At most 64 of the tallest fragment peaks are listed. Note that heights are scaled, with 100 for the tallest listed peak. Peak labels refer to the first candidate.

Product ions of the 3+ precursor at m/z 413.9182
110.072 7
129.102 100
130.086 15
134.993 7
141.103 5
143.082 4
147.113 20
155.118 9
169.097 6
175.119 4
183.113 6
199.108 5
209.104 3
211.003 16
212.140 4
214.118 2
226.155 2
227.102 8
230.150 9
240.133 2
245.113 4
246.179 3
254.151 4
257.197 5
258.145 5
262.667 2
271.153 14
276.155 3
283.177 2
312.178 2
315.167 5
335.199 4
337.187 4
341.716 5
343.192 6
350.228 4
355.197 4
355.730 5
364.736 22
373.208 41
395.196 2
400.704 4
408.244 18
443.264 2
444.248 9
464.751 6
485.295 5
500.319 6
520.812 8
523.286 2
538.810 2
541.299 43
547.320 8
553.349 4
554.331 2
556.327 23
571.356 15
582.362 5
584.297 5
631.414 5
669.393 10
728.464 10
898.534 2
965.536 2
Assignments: y1-H2O at 129.102, y5 at 541.299, y3 at 373.208, y11(2+) at 556.327, y1 at 147.113, p-NH3(3+) at 408.244, b6 at 571.356, y1-NH3 at 130.086, y5(2+) at 271.153, y6 at 669.393, internal-TK at 230.150, y4 at 444.248, internal-PE at 227.102, y10(2+) at 520.812, b11(2+) at 547.320, internal-PA at 169.097, b2-NH3 at 183.113, b7-NH3(2+) at 341.716, internal-AAAT at 315.167, internal-PE-CO at 199.108, internal-PA-CO at 141.103, y2-H2O at 258.145, y9(2+) at 485.295, internal-KK at 257.197, internal-AA at 143.082, y3-H2O at 355.197, b7(2+) at 350.228, y6(2+) at 335.199, internal-TK-H2O at 212.140, b3-NH3 at 254.151, b6-H2O at 553.349, y2 at 276.155, b11-NH3(2+) at 538.810, b5 at 443.264, y5-H2O at 523.286, internal-AAA at 214.118, internal-KP at 226.155, b6-NH3 at 554.331, y8 at 898.534
Rank 1: KAAATKKPAPEK [secure, 99%]
Monoisotopic mass: 1238.7347 Da
Matched intensity: 75%
Cleavages seen: 11 of 11
From protein: Large ribosomal subunit protein uL4 (RPL4, P36578)
Taxon: Homo sapiens
Precursor neutral mass: 1238.733 Da
Residues the ladder does not order: none

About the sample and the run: Sample source (organism): Homo sapiens. Sample conditions: strain: HCC1937; material: cells; extract: HLA class I bound peptides (immunoprecipitation); method: Q Exactive. Fragmented using HCD.